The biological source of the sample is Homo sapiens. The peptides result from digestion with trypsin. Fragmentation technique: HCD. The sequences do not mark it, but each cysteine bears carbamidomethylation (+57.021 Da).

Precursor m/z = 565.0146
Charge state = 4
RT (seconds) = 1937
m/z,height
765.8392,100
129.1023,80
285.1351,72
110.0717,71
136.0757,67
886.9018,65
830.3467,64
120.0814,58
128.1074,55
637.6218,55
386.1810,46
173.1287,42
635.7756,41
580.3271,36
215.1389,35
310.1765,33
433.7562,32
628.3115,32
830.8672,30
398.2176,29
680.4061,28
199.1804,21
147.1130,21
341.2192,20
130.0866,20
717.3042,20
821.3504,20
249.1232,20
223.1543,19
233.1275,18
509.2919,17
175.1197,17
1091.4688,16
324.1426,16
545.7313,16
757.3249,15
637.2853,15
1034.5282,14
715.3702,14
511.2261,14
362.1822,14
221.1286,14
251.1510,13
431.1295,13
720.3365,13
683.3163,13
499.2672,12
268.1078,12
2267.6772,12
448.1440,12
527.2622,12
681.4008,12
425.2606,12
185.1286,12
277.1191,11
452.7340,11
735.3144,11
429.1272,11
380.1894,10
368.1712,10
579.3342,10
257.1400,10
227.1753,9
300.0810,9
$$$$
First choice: VTFHIEPYSNRDDQNMYK - 0.99
Mods: none
Elemental formula: C99H145N27O32S
Explained intensity: 63%
Bond coverage: 9 of 17
Protein's organism: Homo sapiens
Order not fixed by the main ion series: V1-F3, S9-D13, Q14-M16
Ions assigned: 765.8392 is y12^2, 129.1023 is y1-H2O, 285.1351 is int(FH), 110.0717 is immonium H, 136.0757 is immonium Y, 886.9018 is y14^2, 830.3467 is y13^2, 120.0814 is immonium F, 386.1810 is int(TFH), 173.1287 is a2, 635.7756 is y10^2, 580.3271 is b5-H2O, 310.1765 is y2, 398.2176 is int(FHI), 147.1130 is y1, 130.0866 is y1-NH3, 717.3042 is y11^2, 821.3504 is y13-H2O^2, 249.1232 is int(TF), 223.1543 is int(HI-CO), 757.3249 is y12-NH3^2, 637.2853 is y15^3, 362.1822 is int(HIE-H2O), 221.1286 is int(TF-CO), 251.1510 is int(HI), 683.3163 is y5, 499.2672 is int(TFHI), 527.2622 is int(FHIE), 380.1894 is int(HIE), 368.1712 is int(TFH-H2O), 257.1400 is int(FH-CO)